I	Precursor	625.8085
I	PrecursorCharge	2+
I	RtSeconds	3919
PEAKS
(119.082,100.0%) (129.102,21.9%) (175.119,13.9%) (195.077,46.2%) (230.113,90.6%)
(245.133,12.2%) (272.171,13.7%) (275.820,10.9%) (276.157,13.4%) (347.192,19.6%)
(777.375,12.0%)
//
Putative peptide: TQMLMDAIAEK
P(correct): 0.90
Lower-ranked matches: none found
Modified residues: none
Chemical formula: C52H91N13O18S2
Theoretical neutral mass: 1249.6046 Da
Intensity explained: 44%
Backbone bonds with an ion: 4 of 10
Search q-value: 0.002
Precursor neutral mass: 1249.602 Da
Identified fragments:
y1-H2O 129.102
b2 230.113
y2 276.157
y3 347.192
y7 777.375

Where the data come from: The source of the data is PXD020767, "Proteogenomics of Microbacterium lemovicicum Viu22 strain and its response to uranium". Species: Microbacterium sp. LEw-1055. Proteins separated by SDS-PAGE, bands sliced and digested with trypsin; peptides analysed by nanoLC-MS/MS on a Q Exactive HF with a 180-min gradient. Experimental condition: strain: Viu22. Proteolysis was carried out with trypsin. The spectra were recorded on Q Exactive HF.